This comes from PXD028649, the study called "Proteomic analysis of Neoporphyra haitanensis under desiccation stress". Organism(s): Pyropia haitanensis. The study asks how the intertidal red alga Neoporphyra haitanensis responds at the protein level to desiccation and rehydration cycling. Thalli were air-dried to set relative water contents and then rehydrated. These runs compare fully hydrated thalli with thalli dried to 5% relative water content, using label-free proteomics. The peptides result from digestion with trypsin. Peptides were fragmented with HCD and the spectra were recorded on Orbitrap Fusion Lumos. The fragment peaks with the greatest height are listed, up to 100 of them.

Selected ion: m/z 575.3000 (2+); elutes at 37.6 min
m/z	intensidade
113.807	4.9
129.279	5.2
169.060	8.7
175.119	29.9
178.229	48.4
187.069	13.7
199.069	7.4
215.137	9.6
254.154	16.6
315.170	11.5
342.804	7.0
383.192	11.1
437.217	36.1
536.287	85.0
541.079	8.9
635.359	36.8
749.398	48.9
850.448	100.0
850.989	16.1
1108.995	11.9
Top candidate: EGITNVVFDR
Confidence in the match: very strong, 99%
Molecular formula: C50H80N14O17; Calculated mass: 1148.5826 Da; Mass error: +2.5 ppm; Matched intensity: 74%; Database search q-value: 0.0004; Measured neutral mass: 1148.585 Da; Order not fixed by the main ion series: E1-G2, F8-D9
Peaks accounted for: 169.060 = b2-H2O, 175.119 = y1, 187.069 = b2, 315.170 = internal TNV, 383.192 = b4-H2O, 437.217 = y3, 536.287 = y4, 635.359 = y5, 749.398 = y6, 850.448 = y7